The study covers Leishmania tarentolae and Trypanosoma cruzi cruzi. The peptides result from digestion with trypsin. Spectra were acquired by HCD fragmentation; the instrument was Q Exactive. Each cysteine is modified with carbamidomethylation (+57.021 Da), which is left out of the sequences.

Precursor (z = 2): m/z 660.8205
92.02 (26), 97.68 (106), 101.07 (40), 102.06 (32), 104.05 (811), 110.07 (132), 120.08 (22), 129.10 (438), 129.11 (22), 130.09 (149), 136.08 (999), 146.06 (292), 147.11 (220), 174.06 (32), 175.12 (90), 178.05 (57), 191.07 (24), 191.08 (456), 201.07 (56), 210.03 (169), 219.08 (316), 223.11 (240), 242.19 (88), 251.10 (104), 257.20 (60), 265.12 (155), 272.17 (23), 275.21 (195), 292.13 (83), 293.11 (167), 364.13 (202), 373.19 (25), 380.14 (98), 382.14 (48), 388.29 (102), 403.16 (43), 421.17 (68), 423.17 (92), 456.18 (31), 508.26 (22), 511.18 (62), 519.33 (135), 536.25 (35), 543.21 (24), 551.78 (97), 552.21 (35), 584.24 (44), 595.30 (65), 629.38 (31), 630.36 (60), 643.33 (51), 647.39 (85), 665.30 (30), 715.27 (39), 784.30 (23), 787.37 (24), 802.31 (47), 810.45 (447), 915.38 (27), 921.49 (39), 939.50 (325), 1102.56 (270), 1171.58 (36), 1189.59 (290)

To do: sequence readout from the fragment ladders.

The uncharged mass of the precursor at m/z 660.8205 (2+) is 1319.626 Da.

y series from the C-terminal end, starting value H2O + H+ (19.018):
y1 147.11: +128.09 = K
y2 275.21: +128.10 = K
y3 388.29: +113.08 = L/I
y4 519.33: +131.04 = M
y5 647.39: +128.06 = Q
y6 810.45: +163.06 = Y
y7 939.50: +129.05 = E
y8 1102.56: +163.06 = Y
y9 1189.59: +87.03 = S
Gap from the last y ion to MH+: 131.04 = M

The b-ion series, read from the N-terminus, with a start of 1.007 (one proton):
b2 219.08: +218.07 = tentatively A + M(+15.99), or M + S, order unknown
b3 382.14: +163.06 = Y
b4 511.18: +129.04 = E
b6 802.31: +291.13 = tentatively Q + Y, order unknown

For the matched peptide, MSYEYQMLKK, the calculated mass is 1319.625 Da. Caveat: nothing in these steps tells L from I.

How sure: 99%
Assignments: 136.08 (Y immonium) | 104.05 (M immonium) | 191.08 (a2) | 810.45 (y6) | 129.10 (y1-H2O) | 939.50 (y7) | 219.08 (b2) | 1189.59 (y9) | 1102.56 (y8) | 223.11 (int. SY-CO) | 147.11 (y1) | 364.13 (b3-H2O) | 275.21 (y2) | 293.11 (int. YE) | 265.12 (int. YE-CO) | 130.09 (y1-NH3) | 519.33 (y4) | 251.10 (int. SY) | 388.29 (y3) | 380.14 (int. SYE) | 551.78 (y8^2) | 423.17 (int. YQM) | 242.19 (int. LK) | 647.39 (y5) | 292.13 (int. YQ) | 421.17 (int. EYQ) | 595.30 (y9^2) | 511.18 (b4) | 257.20 (y2-H2O) | 630.36 (y5-NH3) | 201.07 (b2-H2O) | 382.14 (b3) | 802.31 (b6) | 584.24 (int. YEYQ) | 403.16 (int. EYQ-H2O) | 101.07 (Q immonium) | 921.49 (y7-H2O) | 1171.58 (y9-H2O) | 536.25 (int. YQML) | 552.21 (int. EYQM) | 102.06 (E immonium) | 456.18 (int. YEY) | 373.19 (int. QML) | 543.21 (int. SYEY) | 784.30 (b6-H2O)